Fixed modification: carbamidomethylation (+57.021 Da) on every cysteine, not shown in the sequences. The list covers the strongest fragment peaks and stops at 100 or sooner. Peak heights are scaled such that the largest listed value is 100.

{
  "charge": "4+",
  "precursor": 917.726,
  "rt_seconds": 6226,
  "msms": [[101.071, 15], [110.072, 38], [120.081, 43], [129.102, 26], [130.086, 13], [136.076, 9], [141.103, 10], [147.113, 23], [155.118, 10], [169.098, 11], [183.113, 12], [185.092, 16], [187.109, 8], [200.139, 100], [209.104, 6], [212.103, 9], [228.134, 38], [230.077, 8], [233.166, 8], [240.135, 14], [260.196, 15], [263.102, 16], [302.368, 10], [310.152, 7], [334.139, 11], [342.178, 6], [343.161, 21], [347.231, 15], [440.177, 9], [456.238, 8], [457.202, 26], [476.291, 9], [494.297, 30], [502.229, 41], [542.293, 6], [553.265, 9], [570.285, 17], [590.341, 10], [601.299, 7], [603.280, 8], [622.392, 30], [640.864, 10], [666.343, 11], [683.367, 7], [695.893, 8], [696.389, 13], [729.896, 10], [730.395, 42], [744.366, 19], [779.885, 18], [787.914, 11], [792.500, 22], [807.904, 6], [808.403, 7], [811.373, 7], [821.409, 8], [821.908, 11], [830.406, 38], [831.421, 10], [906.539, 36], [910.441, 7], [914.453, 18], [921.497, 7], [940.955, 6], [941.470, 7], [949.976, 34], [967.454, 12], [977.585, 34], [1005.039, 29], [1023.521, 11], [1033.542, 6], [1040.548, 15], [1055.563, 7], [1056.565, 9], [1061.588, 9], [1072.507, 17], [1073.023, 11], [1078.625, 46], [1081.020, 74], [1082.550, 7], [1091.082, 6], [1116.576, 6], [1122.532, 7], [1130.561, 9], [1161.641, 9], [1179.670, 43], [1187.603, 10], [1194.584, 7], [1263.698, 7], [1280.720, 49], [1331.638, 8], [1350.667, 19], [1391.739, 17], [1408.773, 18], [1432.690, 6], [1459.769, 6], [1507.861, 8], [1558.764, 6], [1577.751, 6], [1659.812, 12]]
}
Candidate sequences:
#1 NINDLLNKDFYHATPAAFDVQTTTANGIKFSLK (0.99)
Modified residues: none | Molecular formula: C166H255N43O51 | Theoretical neutral mass: 3666.8682 Da | Bonds covered: 26 of 32 | Protein match: Non-selective voltage-gated ion channel 1 (POR1, P04840) | Protein positions: 12-44 | Organism: Saccharomyces cerevisiae | Order not shown by the fragments: N1-I2, N7-D9, P15-A16, F18-D19, G27-I28
Marked peaks:
m/z 101.071: immonium Q
m/z 110.072: immonium H
m/z 120.081: immonium F
m/z 129.102: y1-H2O
m/z 130.086: y1-NH3
m/z 136.076: immonium Y
m/z 141.103: int. PA-CO
m/z 147.113: y1
m/z 169.098: int. PA
m/z 200.139: a2
m/z 209.104: int. HA
m/z 228.134: b2
m/z 230.077: int. ND
m/z 240.135: int. PAA
m/z 260.196: y2
m/z 263.102: int. DF
m/z 310.152: int. HAT
m/z 334.139: int. AFD
m/z 342.178: b3
m/z 343.161: int. IND
m/z 347.231: y3
m/z 440.177: b4-NH3
m/z 457.202: b4
m/z 476.291: y4-H2O
m/z 494.297: y4
m/z 502.229: int. PAAFD
m/z 542.293: a5
m/z 553.265: b5-NH3
m/z 570.285: b5
m/z 590.341: y11 2+
m/z 601.299: int. PAAFDV
m/z 622.392: y5
m/z 640.864: y12 2+
m/z 666.343: b6-NH3
m/z 683.367: b6
m/z 695.893: y13-H2O 2+
m/z 696.389: y13-NH3 2+
m/z 744.366: b12 2+
m/z 779.885: b13 2+
m/z 792.500: y7
m/z 821.409: b14-H2O 2+
m/z 821.908: b14-H2O 2+ 13C
m/z 830.406: b14 2+
m/z 906.539: y8
m/z 914.453: b16 2+
m/z 941.470: b17-NH3 2+
m/z 949.976: b17 2+
m/z 977.585: y9
m/z 1005.039: y19 2+
m/z 1033.542: y28 3+
m/z 1040.548: b9
m/z 1055.563: y20 2+
m/z 1061.588: y10-NH3
m/z 1072.507: b19-NH3 2+
m/z 1078.625: y10
m/z 1081.020: b19 2+
m/z 1091.082: y21 2+
m/z 1130.561: b20 2+
m/z 1179.670: y11
m/z 1187.603: b10
m/z 1194.584: b21 2+
m/z 1263.698: y12-NH3
m/z 1280.720: y12
m/z 1350.667: b11
m/z 1391.739: y13-NH3
m/z 1408.773: y13
m/z 1507.861: y14
m/z 1558.764: b13
m/z 1659.812: b14

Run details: Taxonomy: Saccharomyces cerevisiae. Recorded for this sample: material: isolated mitochondria; extract: digitonin-solubilised protein complexes, blue native gel slice; fraction: gel slice 113. The peptides come from proteins digested with trypsin. Measurements were performed with Orbitrap Exploris 480 as the instrument.